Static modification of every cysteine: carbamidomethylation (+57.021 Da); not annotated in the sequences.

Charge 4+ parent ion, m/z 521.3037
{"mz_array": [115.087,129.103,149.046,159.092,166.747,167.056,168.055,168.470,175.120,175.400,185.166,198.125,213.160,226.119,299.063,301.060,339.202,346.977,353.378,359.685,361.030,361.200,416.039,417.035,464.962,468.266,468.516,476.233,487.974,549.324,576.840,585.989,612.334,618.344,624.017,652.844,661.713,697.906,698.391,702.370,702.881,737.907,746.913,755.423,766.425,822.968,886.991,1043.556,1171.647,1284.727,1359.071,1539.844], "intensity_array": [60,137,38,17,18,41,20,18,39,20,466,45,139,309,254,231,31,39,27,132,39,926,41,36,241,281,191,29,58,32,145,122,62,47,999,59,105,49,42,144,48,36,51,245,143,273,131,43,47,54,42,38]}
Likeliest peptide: VLPQLKVTIRTDNKDWR (near certain)
Precursor mass error: +5.3 ppm; Matched intensity: 65%; Protein's organism: Homo sapiens; Measured neutral mass: 2081.186 Da; Order not fixed by the main ion series: T8-D12, N13-K14
Identified fragments: y1 = 175.12; y2 = 361.20; y3 = 476.23; y5^2 = 359.69; y10^2 = 652.84; y11^2 = 702.37; y12^2 = 766.43; y13^2 = 822.97; y14^2 = 886.99; y15^3 = 624.02; y15^4 = 468.27; y16^3 = 661.71; b2 = 213.16; a2 = 185.17; internal-PQ-CO = 198.13; internal-PQ = 226.12; internal-LPQ = 339.20; immonium W = 159.09; y15^4 iso1 = 468.52

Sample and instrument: The biological source of the sample is Homo sapiens. The digest was prepared with trypsin. The peptide ions were fragmented by HCD.